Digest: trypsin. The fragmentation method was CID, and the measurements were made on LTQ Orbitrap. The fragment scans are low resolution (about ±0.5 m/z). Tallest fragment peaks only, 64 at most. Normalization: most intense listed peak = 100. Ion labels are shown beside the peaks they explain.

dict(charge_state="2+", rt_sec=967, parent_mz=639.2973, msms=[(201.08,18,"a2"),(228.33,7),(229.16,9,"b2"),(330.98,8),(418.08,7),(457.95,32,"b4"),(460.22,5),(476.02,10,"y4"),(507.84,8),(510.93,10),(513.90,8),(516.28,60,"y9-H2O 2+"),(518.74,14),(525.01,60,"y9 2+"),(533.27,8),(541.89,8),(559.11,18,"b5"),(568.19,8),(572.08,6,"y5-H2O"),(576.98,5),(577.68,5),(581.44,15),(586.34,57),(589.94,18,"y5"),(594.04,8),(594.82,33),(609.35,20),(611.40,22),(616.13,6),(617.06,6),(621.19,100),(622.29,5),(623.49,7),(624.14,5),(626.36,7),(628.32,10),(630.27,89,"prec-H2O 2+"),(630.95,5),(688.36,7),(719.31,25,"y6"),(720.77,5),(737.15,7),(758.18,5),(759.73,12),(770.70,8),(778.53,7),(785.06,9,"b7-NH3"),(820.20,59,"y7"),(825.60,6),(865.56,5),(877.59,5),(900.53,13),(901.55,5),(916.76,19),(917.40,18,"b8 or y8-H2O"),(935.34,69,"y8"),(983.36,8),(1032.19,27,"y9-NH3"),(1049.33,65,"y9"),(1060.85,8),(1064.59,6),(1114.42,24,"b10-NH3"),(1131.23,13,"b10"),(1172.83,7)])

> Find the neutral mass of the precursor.
The neutral mass is 1276.580 Da, from (m/z − 1.00728) × 2.

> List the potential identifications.
DLNDTENDTIK [almost certain]

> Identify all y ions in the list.
y4, y5, y6, y7, y8 and y9.